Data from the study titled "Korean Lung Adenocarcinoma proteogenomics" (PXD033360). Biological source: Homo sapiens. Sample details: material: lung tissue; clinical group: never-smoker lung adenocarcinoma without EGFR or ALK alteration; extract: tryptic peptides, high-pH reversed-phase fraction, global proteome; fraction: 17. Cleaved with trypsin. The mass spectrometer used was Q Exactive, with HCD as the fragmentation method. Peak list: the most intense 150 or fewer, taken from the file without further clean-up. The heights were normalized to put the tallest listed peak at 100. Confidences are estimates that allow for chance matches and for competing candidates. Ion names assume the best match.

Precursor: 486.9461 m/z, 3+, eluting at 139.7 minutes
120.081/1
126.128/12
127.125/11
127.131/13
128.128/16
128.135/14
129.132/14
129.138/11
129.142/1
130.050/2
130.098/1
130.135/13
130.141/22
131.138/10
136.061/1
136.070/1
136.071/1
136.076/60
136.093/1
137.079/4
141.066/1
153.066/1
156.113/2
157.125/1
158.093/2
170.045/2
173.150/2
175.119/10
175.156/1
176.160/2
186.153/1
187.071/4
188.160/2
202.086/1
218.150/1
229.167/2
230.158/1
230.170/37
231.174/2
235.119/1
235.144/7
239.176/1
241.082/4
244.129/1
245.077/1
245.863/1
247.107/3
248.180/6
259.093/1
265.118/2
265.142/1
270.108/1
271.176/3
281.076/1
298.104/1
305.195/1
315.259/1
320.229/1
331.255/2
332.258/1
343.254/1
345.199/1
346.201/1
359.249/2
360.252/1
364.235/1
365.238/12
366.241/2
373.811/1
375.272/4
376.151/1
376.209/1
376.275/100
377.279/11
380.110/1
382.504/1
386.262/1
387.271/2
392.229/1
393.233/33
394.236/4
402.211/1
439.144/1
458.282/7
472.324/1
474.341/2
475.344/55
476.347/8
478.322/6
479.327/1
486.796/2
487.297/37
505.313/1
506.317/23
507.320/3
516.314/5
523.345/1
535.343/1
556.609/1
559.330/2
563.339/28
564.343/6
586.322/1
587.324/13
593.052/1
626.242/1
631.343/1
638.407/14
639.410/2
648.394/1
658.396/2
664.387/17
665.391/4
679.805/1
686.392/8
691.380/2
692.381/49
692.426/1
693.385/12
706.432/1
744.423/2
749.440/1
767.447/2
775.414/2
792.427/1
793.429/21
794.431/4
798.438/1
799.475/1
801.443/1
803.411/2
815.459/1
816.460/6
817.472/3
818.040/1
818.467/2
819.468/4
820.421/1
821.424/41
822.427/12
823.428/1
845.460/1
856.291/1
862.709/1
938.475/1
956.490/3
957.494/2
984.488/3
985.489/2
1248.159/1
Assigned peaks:
- 376.275: y(1)+ +K[+229.1629]
- 475.344: y(2)+ +V
- 638.407: y(3)+ +Y
- 767.447: y(4)+ +E
- 393.233: b(1)+ +[+229.1629]-Y
- 506.317: b(2)+ +L
- 563.339: b(3)+ +G
- 692.381: b(4)+ +E
- 821.424: b(5)+ +E
- 984.488: b(6)+ +Y
- 359.249: y(1)-NH3+
- 749.440: y(4)-H2O+
- 803.411: b(5)-H2O+
- 365.238: a(1)+
- 478.322: a(2)+
- 535.343: a(3)+
- 664.387: a(4)+
- 793.429: a(5)+
- 956.490: a(6)+
- 187.071: internal-GE
- 241.082: internal-EE-H2O
- 259.093: internal-EE
- 136.076: Y immonium
- 230.170: intact tag
- 126.128: reporter
- 127.125: reporter
- 127.131: reporter
- 128.128: reporter
- 128.135: reporter
- 129.132: reporter
- 129.138: reporter
- 129.142: reporter
- 130.135: reporter
- 130.141: reporter
- 131.138: reporter
- 137.079: Y immonium isotope
- 231.174: intact tag isotope
- 360.252: y(1)-NH3+ isotope
- 366.241: a(1)+ isotope
- 377.279: y(1)+ isotope
- 394.236: b(1)+ isotope
- 476.347: y(2)+ isotope
- 479.327: a(2)+ isotope
- 507.320: b(2)+ isotope
- 564.343: b(3)+ isotope
- 639.410: y(3)+ isotope
- 665.391: a(4)+ isotope
- 693.385: b(4)+ isotope
- 794.431: a(5)+ isotope
- 822.427: b(5)+ isotope
- 823.428: b(5)+ 2nd isotope
- 957.494: a(6)+ isotope
- 985.489: b(6)+ isotope
Match: [+229.1629]-YLGEEYVK[+229.1629]
Confidence: 99%
Next best: none
Monoisotopic mass: 1457.8172 Da | Mass error: -0.5 ppm | Share of listed intensity explained: 80% | From protein: Serotransferrin (TF, P02787) | Location: 669-676 | Order not fixed by the main ion series: none